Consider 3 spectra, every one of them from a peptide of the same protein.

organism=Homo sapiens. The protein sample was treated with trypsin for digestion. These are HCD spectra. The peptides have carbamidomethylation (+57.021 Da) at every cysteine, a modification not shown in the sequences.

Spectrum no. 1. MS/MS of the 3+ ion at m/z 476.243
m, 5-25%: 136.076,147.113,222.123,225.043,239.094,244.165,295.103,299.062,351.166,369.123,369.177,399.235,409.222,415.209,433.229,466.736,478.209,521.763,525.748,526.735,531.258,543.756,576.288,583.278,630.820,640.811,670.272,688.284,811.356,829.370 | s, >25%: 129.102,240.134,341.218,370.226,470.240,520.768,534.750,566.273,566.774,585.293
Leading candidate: EKEGEDERLPPK
Probability: 99%
Runners-up: none in contention
Fragment assignments: y1-H2O = 129.102, y1 = 147.113, b2-H2O = 240.134, y2 = 244.165, y3 = 341.218, b3-H2O = 369.177, y6^2+ = 370.226, internal ERL = 399.235, y11^3+ = 433.229, precursor-H2O^3+ = 470.240, b8-H2O^2+ = 478.209, y9^2+ = 520.768, b9-H2O^2+ = 534.750, b9^2+ = 543.756, y10-H2O^2+ = 576.288, b10-H2O^2+ = 583.278, y10^2+ = 585.293, b11^2+ = 640.811, b6-H2O = 670.272, b6 = 688.284

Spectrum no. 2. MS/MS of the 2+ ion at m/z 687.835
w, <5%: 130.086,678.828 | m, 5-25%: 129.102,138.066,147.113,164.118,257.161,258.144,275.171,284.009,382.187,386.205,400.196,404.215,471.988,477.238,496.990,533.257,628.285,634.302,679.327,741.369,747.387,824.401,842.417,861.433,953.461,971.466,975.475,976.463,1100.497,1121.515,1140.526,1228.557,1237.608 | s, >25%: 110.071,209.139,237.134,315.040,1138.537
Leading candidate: HVYNNLTEEQK
Probability: 99%
Runners-up: none in contention
Fragment assignments: imm. H = 110.071, y1-H2O = 129.102, y1-NH3 = 130.086, y1 = 147.113, a2 = 209.139, b2 = 237.134, y2-H2O = 257.161, y2-NH3 = 258.144, y2 = 275.171, b3-H2O = 382.187, y3-H2O = 386.205, b3 = 400.196, y3 = 404.215, y4 = 533.257, b5 = 628.285, y5 = 634.302, precursor-H2O^2+ = 678.828, precursor-NH3^2+ = 679.327, b6 = 741.369, y6 = 747.387, b7-H2O = 824.401, b7 = 842.417, y7 = 861.433, b8 = 971.466, y8 = 975.475, b9 = 1100.497, y9-NH3 = 1121.515, y9 = 1138.537, b10 = 1228.557, y10 = 1237.608

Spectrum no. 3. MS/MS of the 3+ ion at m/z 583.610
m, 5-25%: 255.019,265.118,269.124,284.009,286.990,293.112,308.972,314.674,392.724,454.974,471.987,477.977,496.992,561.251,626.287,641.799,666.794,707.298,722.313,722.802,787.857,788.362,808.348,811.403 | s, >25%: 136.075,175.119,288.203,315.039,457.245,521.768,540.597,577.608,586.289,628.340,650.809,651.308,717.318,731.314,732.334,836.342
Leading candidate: ERYEEEERPNEIR
Probability: 99%
Runners-up: none in contention
Fragment assignments: imm. Y = 136.075, y1 = 175.119, internal YE-CO = 265.118, b2-NH3 = 269.124, y2 = 288.203, internal YE = 293.112, y5^2+ = 314.674, y6^2+ = 392.724, y7^2+ = 457.245, y8^2+ = 521.768, y12^3+ = 540.597, b8^2+ = 561.251, precursor-H2O^3+ = 577.608, y9^2+ = 586.289, y5 = 628.340, y10-H2O^2+ = 641.799, y10^2+ = 650.809, y10^2+ 13C = 651.308, b10^2+ = 666.794, b5 = 707.298, b11-H2O^2+ = 722.313, b11-NH3^2+ = 722.802, b11^2+ = 731.314, y11^2+ = 732.334, b12^2+ = 787.857, b12^2+ 13C = 788.362, a6 = 808.348, b6 = 836.342

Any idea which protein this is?
CXADR-like membrane protein (CLMP, Q9H6B4).

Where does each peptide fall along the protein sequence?
HVYNNLTEEQK (70-80), EKEGEDERLPPK (171-182), ERYEEEERPNEIR (262-274).

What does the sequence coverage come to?
10%, that is 36 of 373 residues.